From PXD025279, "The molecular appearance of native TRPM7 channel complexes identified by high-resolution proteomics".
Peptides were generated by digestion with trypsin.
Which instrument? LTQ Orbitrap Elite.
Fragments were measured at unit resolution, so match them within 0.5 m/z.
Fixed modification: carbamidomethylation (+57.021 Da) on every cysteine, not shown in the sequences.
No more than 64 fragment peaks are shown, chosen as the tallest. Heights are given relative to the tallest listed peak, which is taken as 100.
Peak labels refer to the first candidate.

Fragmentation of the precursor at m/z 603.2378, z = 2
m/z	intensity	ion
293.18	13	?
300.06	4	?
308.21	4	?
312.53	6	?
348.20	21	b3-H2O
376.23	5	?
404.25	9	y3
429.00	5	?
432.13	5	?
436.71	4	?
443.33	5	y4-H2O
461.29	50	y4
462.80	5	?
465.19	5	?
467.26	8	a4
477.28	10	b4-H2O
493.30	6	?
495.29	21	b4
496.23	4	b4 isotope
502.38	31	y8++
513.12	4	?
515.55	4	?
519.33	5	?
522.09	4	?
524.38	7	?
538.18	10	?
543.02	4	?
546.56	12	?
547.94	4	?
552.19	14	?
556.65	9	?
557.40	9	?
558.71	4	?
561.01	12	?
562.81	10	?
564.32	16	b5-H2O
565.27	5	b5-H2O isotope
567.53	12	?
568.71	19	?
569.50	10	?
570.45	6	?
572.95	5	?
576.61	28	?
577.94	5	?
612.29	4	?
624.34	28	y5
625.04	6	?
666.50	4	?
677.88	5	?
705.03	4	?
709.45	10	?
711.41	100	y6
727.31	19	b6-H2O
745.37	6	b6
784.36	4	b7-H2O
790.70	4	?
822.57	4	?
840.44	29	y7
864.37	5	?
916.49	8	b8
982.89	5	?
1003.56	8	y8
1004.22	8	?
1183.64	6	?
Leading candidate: DSYESYGNS(+27.99)R (good, 85%)
Modifications: formylation on S9; Theoretical neutral mass: 1204.4633 Da; Matched intensity: 54%; Bond coverage: 7 of 9; Observed mass: 1204.461 Da; Residues whose order the peaks leave open: D1-S2, S9-R10